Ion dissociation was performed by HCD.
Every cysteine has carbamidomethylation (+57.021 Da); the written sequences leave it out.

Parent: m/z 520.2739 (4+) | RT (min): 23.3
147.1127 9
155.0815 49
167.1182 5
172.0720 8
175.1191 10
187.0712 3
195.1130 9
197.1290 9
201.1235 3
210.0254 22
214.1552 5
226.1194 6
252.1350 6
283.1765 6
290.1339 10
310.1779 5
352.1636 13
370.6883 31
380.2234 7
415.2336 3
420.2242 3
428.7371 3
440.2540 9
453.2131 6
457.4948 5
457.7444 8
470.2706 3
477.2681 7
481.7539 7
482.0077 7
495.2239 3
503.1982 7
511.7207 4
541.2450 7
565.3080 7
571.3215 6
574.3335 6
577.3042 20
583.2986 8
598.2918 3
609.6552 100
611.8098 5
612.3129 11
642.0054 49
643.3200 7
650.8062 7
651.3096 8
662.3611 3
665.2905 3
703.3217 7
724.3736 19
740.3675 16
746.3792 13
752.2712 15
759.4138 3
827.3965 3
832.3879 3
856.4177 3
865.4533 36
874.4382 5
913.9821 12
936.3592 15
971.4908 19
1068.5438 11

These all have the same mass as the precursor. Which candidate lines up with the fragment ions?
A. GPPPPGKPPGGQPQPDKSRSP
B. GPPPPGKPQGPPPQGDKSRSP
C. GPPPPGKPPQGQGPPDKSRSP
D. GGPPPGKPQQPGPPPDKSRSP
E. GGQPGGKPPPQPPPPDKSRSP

Which one? B, GPPPPGKPQGPPPQGDKSRSP. Matches among the b and y ions: 10 for A, 16 for B, 11 for C, 1 for D and 1 for E.

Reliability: confident
Peak annotations: {"609.6552": "y18³⁺", "155.0815": "b2", "642.0054": "y19³⁺", "865.4533": "y17²⁺", "577.3042": "y17³⁺", "971.4908": "y9", "724.3736": "y14²⁺", "746.3792": "y7", "913.9821": "y18²⁺", "1068.5438": "y10", "195.1130": "PP internal", "583.2986": "y11²⁺", "457.7444": "y18⁴⁺ isotope", "565.3080": "PGKPQG internal", "482.0077": "y19⁴⁺ isotope", "481.7539": "y19⁴⁺", "252.1350": "b3", "283.1765": "PGK internal", "226.1194": "PQ internal", "574.3335": "y5", "611.8098": "y12²⁺", "457.4948": "y18⁴⁺", "167.1182": "PP-CO internal", "874.4382": "y8", "428.7371": "b9²⁺", "420.2242": "b9-NH3²⁺"}